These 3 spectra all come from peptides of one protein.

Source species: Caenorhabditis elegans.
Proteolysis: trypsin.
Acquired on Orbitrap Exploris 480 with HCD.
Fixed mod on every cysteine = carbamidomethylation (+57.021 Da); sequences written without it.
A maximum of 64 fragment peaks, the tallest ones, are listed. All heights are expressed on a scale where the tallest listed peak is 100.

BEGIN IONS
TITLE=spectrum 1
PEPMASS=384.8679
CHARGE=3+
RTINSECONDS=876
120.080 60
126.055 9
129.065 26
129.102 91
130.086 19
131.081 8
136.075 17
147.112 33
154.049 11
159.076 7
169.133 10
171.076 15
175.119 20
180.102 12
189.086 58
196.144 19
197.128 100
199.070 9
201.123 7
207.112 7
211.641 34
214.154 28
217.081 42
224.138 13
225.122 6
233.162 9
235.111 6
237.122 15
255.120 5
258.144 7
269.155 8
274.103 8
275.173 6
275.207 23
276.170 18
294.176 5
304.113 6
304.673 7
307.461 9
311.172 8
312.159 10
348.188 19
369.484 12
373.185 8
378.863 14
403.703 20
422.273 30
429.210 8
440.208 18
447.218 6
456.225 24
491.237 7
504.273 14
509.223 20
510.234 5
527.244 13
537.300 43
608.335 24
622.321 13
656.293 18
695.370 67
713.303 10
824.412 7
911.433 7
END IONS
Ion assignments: 129.102 (y1-H2O), 695.370 (y6), 120.080 (Imm-F), 189.086 (int. SE-CO), 537.300 (y4), 217.081 (int. SE), 211.641 (y3^2), 147.112 (y1), 422.273 (y3), 214.154 (a2), 608.335 (y5), 456.225 (y8^2), 275.207 (y2), 403.703 (y7-H2O^2), 130.086 (y1-NH3), 348.188 (y6^2), 276.170 (int. FK), 440.208 (b4-H2O), 378.863 (p-H2O^3), 224.138 (b2-H2O), 527.244 (b5-H2O), 312.159 (b3-NH3), 713.303 (b7-H2O), 199.070 (int. SE-H2O), 269.155 (y4^2), 274.103 (int. SAD), 311.172 (b3-H2O), 131.081 (int. SA-CO), 911.433 (y8), 159.076 (int. SA), 201.123 (int. IS), 304.673 (y5^2), 824.412 (y7), 225.122 (b2-NH3), 304.113 (int. SES), 447.218 (y8-H2O^2)
Proposed peptide: QISESADFKK
Chance of being right: 99%
Runners-up: none in contention

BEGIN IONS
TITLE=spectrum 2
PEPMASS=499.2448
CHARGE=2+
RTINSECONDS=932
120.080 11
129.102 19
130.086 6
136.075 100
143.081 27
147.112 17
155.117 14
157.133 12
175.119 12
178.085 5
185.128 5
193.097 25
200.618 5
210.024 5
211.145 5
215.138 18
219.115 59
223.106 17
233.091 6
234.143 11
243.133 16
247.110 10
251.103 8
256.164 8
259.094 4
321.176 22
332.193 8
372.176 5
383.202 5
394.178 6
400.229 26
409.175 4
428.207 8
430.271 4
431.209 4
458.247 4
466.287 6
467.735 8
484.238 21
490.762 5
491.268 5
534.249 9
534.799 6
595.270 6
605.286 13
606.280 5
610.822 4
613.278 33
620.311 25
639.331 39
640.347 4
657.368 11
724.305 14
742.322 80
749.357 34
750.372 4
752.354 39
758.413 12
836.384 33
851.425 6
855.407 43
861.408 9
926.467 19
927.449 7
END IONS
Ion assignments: 136.075 (Imm-Y), 742.322 (y6), 855.407 (y7), 613.278 (y5), 143.081 (b2), 321.176 (y3), 484.238 (y4), 129.102 (y1-H2O), 147.112 (y1), 724.305 (y6-H2O), 234.143 (y2), 428.207 (y7^2), 256.164 (b3), 595.270 (y5-H2O), 130.086 (y1-NH3), 372.176 (int. IEE)
Proposed peptide: AAIEEYSSK
Chance of being right: 99%
Runners-up: none in contention

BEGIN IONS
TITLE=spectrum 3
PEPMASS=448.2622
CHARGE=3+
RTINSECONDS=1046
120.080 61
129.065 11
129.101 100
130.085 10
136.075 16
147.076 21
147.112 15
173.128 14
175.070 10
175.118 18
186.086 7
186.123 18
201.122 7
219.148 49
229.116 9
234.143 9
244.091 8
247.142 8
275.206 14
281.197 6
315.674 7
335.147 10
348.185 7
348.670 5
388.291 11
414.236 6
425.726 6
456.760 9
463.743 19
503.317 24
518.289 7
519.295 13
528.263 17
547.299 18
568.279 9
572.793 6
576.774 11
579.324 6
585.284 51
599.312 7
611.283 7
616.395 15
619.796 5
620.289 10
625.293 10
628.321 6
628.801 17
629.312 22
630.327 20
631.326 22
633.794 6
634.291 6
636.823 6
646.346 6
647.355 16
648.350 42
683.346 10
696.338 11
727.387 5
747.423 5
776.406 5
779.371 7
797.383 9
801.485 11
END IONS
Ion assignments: 129.101 (y1-H2O), 503.317 (y4), 186.123 (b2), 147.112 (y1), 616.395 (y5), 275.206 (y2), 801.485 (y7), 388.291 (y3), 130.085 (y1-NH3), 456.760 (y8-NH3^2), 599.312 (b6), 414.236 (b4), 579.324 (y10^2), 281.197 (b3-H2O), 727.387 (b7)
Proposed peptide: GKLDQGQLDIKK
Chance of being right: 99%
Runners-up: none in contention

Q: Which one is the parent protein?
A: T-complex protein 11-like protein 1 (CELE_M05D6.2, G5ECL1).

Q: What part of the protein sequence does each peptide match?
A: GKLDQGQLDIKK (161-172), AAIEEYSSK (230-238), QISESADFKK (354-363).

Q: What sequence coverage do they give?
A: 31 of the 521 residues, or 6%.